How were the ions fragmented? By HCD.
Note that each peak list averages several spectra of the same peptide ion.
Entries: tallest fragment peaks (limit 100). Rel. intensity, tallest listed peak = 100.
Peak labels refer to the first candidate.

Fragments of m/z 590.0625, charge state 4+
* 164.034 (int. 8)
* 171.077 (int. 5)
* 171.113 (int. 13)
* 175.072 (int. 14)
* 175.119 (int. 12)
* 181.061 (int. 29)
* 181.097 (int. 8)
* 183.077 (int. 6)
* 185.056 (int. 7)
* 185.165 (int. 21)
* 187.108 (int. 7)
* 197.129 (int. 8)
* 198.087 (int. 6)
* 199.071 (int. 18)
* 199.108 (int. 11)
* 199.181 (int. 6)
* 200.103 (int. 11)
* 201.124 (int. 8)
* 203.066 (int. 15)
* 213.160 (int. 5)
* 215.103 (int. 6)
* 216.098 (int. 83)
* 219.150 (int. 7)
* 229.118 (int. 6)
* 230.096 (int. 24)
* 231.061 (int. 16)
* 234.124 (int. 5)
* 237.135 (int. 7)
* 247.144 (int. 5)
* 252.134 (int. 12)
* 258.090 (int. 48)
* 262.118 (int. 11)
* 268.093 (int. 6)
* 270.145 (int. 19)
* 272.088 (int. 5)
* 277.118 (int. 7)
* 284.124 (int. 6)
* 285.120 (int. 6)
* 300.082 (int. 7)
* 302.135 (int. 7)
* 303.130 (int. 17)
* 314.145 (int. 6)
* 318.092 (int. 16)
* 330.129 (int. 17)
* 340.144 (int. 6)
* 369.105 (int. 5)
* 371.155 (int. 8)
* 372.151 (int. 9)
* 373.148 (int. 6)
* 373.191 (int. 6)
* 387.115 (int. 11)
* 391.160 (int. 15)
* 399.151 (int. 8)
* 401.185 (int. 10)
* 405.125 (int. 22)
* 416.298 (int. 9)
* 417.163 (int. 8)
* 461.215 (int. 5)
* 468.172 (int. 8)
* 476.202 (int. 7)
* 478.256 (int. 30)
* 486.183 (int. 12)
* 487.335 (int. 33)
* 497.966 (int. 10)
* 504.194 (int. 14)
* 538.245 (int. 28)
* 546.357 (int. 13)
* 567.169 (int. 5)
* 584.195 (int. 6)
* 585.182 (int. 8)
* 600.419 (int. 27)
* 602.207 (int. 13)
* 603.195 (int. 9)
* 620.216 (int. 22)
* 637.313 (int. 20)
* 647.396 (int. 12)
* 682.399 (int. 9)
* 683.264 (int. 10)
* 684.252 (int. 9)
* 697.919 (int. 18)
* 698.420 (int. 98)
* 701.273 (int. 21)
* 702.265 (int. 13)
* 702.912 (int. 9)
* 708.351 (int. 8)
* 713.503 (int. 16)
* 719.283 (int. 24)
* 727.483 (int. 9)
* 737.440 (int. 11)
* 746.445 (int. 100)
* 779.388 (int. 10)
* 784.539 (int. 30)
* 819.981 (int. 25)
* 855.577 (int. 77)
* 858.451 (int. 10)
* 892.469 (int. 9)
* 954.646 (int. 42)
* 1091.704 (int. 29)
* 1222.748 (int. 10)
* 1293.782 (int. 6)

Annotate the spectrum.
416.30 = y3 +LRK, 487.34 = y4 +A, 600.42 = y5 +L, 713.50 = y6 +L, 784.54 = y7 +A, 855.58 = y8 +A, 954.65 = y9 +V, 1091.70 = y10 +H, 546.36 = y10^2, 1222.75 = y11 +M, 1293.78 = y12 +A, 647.40 = y12^2, 697.92 = y13^2 +T, 746.45 = y14^2 +P, 497.97 = y14^3, 819.98 = y15^2 +F, 216.10 = b2 +SQ, 303.13 = b3 +S, 620.22 = b6 +SN[+0.9840]D, 719.28 = b7 +V, 737.44 = y14-18^2, 198.09 = b2-18, 199.07 = b2-17, 285.12 = b3-18, 372.15 = b4-18, 602.21 = b6-18, 603.20 = b6-17, 701.27 = b7-18, 171.11 = VA internal, 175.07 = SS internal, 181.10 = PT-18 internal, 185.06 = SN[+0.9840]-18 internal, 187.11 = DV-28 internal, 199.11 = PT internal, 203.07 = SN[+0.9840] internal, 215.10 = DV internal, 219.15 = VF-28 internal, 231.06 = N[+0.9840]D internal, 237.14 = HV internal, 247.14 = VF internal, 252.13 = PTA-18 internal, 270.15 = PTA internal, 300.08 = SN[+0.9840]D-18 internal, 318.09 = SN[+0.9840]D internal, 330.13 = N[+0.9840]DV internal, 340.14 = AMH internal, 401.19 = PTAM internal, 405.13 = SSN[+0.9840]D internal, 417.16 = SN[+0.9840]DV internal, 538.25 = PTAMH internal, 637.31 = PTAMHV internal, 702.27 = b7-18+i

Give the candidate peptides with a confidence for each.
SQSSN[+0.9840]DVFPTAMHVAALLALRK - almost certain

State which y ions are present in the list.
y3, y4, y5, y6, y7, y8, y9, y10, y11, y12, y13, y14 and y15.

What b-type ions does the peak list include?
b2, b3, b6 and b7.

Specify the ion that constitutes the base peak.
Ion: y14^2. m/z: 746.445. Corresponds to the last 14 residues (PTAMHVAALLALRK), charge 2+.

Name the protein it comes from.
Fumarate hydratase class II (fumC, P05042), residues 137 to 158.